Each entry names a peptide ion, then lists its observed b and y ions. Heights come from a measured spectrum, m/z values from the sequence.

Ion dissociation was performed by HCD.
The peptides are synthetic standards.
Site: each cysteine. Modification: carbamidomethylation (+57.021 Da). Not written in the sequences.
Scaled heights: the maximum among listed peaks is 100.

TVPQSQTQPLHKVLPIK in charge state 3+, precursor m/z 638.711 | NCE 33
147.113 , 40 (y1) | 201.123 , 37 (b2) | 260.197 , 3 (y2) | 357.250 , 60 (y3) | 417.782 , 15 (y7^2+) | 470.334 , 16 (y4) | 522.850 , 21 (y9^2+) | 569.402 , 8 (y5) | 637.403 , 11 (y11^2+) | 697.497 , 16 (y6) |
701.432 , 3 (y12^2+) | 744.948 , 100 (y13^2+) | 808.978 , 21 (y14^2+) | 834.556 , 23 (y7) | 857.504 , 79 (y15^2+) | 1044.693 , 48 (y9) | 1273.799 , 5 (y11) | 1488.890 , 3 (y13)

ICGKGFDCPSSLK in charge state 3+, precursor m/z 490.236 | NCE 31
147.113 , 18 (y1) | 260.197 , 6 (y2) | 266.160 , 6 (y5^2+) | 274.122 , 8 (b2) | 347.229 , 7 (y3) | 389.681 , 2 (b7^2+) | 434.261 , 6 (y4) | 469.697 , 2 (b8^2+) | 531.314 , 31 (y5) | 569.782 , 11 (y10^2+) |
598.292 , 28 (y11^2+) | 663.328 , 2 (b6) | 678.308 , 100 (y12^2+) | 691.344 , 18 (y6) | 778.355 , 4 (b7) | 806.371 , 10 (y7) | 938.386 , 2 (b8) | 953.440 , 6 (y8) | 1010.461 , 35 (y9) | 1138.556 , 2 (y10) |
1209.503 , 2 (b11)

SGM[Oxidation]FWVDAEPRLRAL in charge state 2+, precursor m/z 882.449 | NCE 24
132.102 , 3 (y1) | 292.096 , 8 (b3) | 439.165 , 10 (b4) | 463.283 , 100 (y8^2+) | 472.324 , 6 (y4) | 520.796 , 7 (y9^2+) | 570.330 , 3 (y10^2+) | 625.244 , 18 (b5) | 663.370 , 6 (y11^2+) | 724.312 , 20 (b6) |
725.478 , 88 (y6) | 736.904 , 8 (y12^2+) | 781.383 , 19 (b13^2+) | 810.422 , 4 (y13^2+) | 816.901 , 32 (b14^2+) | 839.339 , 54 (b7) | 925.558 , 83 (y8) | 1039.419 , 22 (b9) | 1040.585 , 6 (y9)

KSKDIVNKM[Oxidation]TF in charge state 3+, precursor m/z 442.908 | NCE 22
166.086 , 40 (y1) | 267.134 , 20 (y2) | 286.674 , 7 (b5^2+) | 336.208 , 40 (b6^2+) | 378.191 , 13 (y6^2+) | 459.256 , 7 (b4) | 530.795 , 13 (b9^2+) | 542.264 , 20 (y4) | 572.340 , 27 (b5) | 581.318 , 47 (b10^2+) |
599.810 , 73 (y10^2+) | 656.307 , 100 (y5) | 755.376 , 13 (y6)

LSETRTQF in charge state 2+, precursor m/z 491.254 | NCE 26
166.086 , 40 (y1) | 201.123 , 40 (b2) | 652.341 , 20 (y5) | 781.384 , 100 (y6) | 868.416 , 100 (y7)

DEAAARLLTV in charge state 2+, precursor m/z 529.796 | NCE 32
118.086 , 16 (y1) | 219.134 , 43 (y2) | 245.077 , 89 (b2) | 307.648 , 5 (b6^2+) | 316.114 , 28 (b3) | 332.218 , 2 (y3) | 387.151 , 5 (b4) | 601.403 , 9 (y5) | 614.289 , 13 (b6) | 672.440 , 36 (y6) |
727.373 , 17 (b7) | 743.477 , 59 (y7) | 814.515 , 100 (y8) | 840.457 , 40 (b8) | 941.505 , 12 (b9)

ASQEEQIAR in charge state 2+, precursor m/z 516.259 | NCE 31
159.076 , 16 (b2) | 175.119 , 17 (y1) | 246.156 , 39 (y2) | 287.135 , 4 (b3) | 308.674 , 1 (y5^2+) | 359.240 , 25 (y3) | 416.178 , 5 (b4) | 437.225 , 7 (y7^2+) | 480.741 , 5 (y8^2+) | 487.299 , 35 (y4) |
545.220 , 2 (b5) | 616.341 , 60 (y5) | 745.384 , 100 (y6) | 873.442 , 28 (y7) | 960.474 , 5 (y8)

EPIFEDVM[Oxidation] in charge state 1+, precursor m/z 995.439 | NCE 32
166.053 , 100 (y1) | 227.103 , 15 (b2) | 265.122 , 50 (y2) | 340.187 , 14 (b3) | 380.149 , 12 (y3) | 487.255 , 35 (b4) | 616.298 , 8 (b5) | 656.260 , 11 (y5) | 731.325 , 19 (b6)

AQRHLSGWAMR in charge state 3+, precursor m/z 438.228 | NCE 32
175.119 , 55 (y1) | 189.102 , 1 (y3^2+) | 200.103 , 5 (b2) | 247.135 , 29 (b4^2+) | 282.142 , 2 (y4^2+) | 303.677 , 15 (b5^2+) | 306.159 , 13 (y2) | 347.193 , 18 (b6^2+) | 356.204 , 43 (b3) | 375.704 , 9 (b7^2+) |
377.197 , 57 (y3) | 468.744 , 5 (b8^2+) | 479.240 , 3 (y8^2+) | 493.263 , 100 (b4) | 504.262 , 5 (b9^2+) | 557.290 , 13 (y9^2+) | 563.276 , 23 (y4) | 620.297 , 63 (y5) | 621.320 , 33 (y10^2+) | 693.379 , 2 (b6) |
707.329 , 90 (y6) | 750.401 , 9 (b7) | 820.413 , 10 (y7) | 957.472 , 3 (y8)

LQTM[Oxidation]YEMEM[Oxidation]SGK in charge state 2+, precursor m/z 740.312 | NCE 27
147.113 , 3 (y1) | 204.134 , 4 (y2) | 242.150 , 72 (b2) | 291.166 , 13 (y3) | 343.198 , 7 (b3) | 438.202 , 16 (y4) | 567.244 , 16 (y5) | 569.217 , 6 (y9^2+) | 619.741 , 33 (y10^2+) | 683.770 , 6 (y11^2+) |
698.285 , 23 (y6) | 827.327 , 34 (y7) | 990.391 , 55 (y8) | 1137.426 , 29 (y9) | 1238.474 , 100 (y10)